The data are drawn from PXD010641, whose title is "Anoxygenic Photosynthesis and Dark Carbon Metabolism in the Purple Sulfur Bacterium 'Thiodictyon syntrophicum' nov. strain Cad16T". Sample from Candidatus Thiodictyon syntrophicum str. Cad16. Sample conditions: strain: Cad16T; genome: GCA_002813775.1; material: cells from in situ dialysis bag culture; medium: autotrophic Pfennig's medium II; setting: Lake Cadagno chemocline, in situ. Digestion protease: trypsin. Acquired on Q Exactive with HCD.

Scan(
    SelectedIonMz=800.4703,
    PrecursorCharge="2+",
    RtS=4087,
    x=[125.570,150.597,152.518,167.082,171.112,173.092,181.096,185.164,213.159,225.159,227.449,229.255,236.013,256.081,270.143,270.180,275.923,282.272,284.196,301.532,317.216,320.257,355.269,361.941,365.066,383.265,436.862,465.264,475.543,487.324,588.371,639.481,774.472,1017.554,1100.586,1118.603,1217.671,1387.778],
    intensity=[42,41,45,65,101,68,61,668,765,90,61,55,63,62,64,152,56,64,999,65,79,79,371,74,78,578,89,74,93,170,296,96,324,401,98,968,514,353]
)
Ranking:
- IVAVVTNESVTGLGLK: high, 99%
PTMs: none; Matched intensity: 82%; Bond coverage: 9 of 15; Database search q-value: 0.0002; Precursor neutral mass: 1598.926 Da; Order taken from the database: I1-V2, N7-E8, S9-V10, G12-L13, G14-K16
Assigned peaks:
284.196: b3
1118.603: y11
213.159: b2
185.164: a2
383.265: b4
1217.671: y12
1017.554: y10
355.269: a4
1387.778: y14
774.472: y8
588.371: y6
487.324: y5
270.180: internal VAV
171.112: internal VA
1100.586: y11-H2O
317.216: y3